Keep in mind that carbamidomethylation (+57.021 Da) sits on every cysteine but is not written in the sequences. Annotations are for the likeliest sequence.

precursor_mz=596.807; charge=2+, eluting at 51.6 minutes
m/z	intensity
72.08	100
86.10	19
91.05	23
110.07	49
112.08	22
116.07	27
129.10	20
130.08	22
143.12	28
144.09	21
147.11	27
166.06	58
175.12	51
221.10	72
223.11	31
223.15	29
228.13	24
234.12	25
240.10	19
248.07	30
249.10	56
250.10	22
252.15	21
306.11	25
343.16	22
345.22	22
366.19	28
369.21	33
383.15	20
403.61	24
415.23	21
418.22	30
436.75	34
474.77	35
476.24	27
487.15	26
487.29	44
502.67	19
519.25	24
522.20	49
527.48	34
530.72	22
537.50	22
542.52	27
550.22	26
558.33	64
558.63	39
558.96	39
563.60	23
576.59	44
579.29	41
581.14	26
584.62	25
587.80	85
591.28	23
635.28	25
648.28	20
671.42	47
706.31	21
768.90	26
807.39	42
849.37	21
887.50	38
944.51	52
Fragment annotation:
175.12,y1 +R
345.22,y3 +LG
487.29,y5 +AA
558.33,y6 +A
671.42,y7 +L
887.50,y9 +TD
944.51,y10 +G
249.10,b2 +(pyro)-QH
306.11,b3 +G
522.20,b5 +TD
635.28,b6 +L
706.31,b7 +A
221.10,a2
587.80,parent-H2O++
86.10,imm L/I
110.07,imm H
ID: (pyro)-QHGTDLAAALGR, 99%
PTMs: cyclisation to pyroglutamate on the N-terminus
Calculated mass: 1191.5996 Da
Intensity explained: 34%

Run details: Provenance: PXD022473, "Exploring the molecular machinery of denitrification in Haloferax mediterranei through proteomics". Sampled organism(s): Haloferax mediterranei ATCC 33500. Recorded for this sample: strain: R-4 (ATCC 33500); material: membrane fraction (detergent micelles); genotype: wild type; treatment: anaerobic with 50 mM nitrate (denitrifying); time: 6 days anaerobic incubation; medium: 20% salt water with 0.5% yeast extract; extract: Triton X-100 solubilised membrane proteins; method: reversed-phase peptide LC, positive ESI QTOF, Auto MS/MS. The protease here was trypsin. Fragmented by CID.